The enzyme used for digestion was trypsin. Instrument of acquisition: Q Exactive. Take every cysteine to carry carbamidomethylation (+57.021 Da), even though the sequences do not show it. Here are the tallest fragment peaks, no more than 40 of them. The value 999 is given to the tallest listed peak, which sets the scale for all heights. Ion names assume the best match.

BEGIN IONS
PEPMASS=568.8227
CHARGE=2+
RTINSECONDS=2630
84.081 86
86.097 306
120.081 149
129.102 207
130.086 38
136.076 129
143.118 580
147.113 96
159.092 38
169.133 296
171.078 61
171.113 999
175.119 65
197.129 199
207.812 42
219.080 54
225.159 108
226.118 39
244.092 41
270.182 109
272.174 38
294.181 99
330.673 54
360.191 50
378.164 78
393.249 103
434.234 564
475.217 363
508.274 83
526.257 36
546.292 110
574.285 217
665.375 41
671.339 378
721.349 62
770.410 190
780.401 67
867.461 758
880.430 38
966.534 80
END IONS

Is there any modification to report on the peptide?
No, there is none to report.

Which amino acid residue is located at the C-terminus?
Lysine (K)

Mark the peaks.
84.081	K-NH3 immonium
120.081	F immonium
129.102	y_1-H2O
130.086	y_1-NH3
136.076	Y immonium
143.118	a_2
147.113	y_1
169.133	int VP-CO
171.113	b_2
197.129	int VP
270.182	b_3
294.181	y_2
360.191	int PVY
378.164	int VYD
393.249	y_3
434.234	y_7++
475.217	int PVYD
508.274	y_4
574.285	int PVYDV
671.339	y_5
770.410	y_6
867.461	y_7
966.534	y_8

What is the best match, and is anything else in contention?
* AVVPVYDVFK: 0.99

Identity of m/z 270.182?
m/z 270.182 is identified as b_3, representing the first 3 residues (AVV), charge 1+.